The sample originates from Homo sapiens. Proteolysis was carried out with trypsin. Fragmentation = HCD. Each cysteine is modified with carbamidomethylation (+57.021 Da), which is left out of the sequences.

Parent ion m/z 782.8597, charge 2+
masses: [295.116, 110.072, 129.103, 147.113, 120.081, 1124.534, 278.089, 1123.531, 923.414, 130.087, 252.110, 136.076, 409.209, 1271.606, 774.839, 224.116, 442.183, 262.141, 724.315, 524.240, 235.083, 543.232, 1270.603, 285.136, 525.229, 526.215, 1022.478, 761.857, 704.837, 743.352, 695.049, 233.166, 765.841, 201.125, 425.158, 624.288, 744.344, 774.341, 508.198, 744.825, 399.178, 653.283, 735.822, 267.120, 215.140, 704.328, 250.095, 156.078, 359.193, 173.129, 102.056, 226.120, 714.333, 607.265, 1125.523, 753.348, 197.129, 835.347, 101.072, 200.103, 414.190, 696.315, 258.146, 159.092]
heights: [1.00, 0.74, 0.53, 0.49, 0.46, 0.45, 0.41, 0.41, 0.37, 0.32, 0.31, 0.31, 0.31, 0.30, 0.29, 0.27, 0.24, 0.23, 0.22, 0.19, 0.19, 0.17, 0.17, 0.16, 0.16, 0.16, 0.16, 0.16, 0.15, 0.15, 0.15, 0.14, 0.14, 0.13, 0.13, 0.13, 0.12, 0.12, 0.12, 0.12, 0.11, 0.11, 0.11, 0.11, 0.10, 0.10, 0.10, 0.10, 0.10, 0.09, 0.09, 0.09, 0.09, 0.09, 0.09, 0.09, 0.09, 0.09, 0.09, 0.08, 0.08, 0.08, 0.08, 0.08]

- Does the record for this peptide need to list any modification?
  Yep: carbamylation on the N-terminus.

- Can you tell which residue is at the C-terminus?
  The residue is lysine (K).

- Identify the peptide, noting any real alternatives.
  (carb)-NHFTVAQAEDFDK
Posterior probability: 99%

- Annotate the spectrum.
  101.072: Q immonium; 102.056: E immonium; 110.072: H immonium; 120.081: F immonium; 129.103: y1-H2O; 130.087: y1-NH3; 147.113: y1; 173.129: TV-CO internal; 200.103: AQ internal; 201.125: TV internal; 262.141: y2; 267.120: a2; 278.089: b2-NH3; 285.136: HF internal; 295.116: b2; 409.209: y3; 414.190: a3; 425.158: b3-NH3; 442.183: b3; 524.240: y4; 525.229: b4-H2O; 543.232: b4; 624.288: b5-H2O; 653.283: y5; 696.315: b6-NH3; 704.328: y12²⁺; 724.315: y6; 774.341: parent-NH3²⁺; 835.347: y7-NH3; 923.414: y8; 1022.478: y9; 1123.531: y10; 1124.534: y10 isotope; 1270.603: y11

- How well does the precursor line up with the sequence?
  The calculated m/z comes out at 782.8550, for an error of +6.0 ppm.

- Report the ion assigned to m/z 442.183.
  m/z 442.183 is identified as b3, representing the first 3 residues (NHF), charge 1+.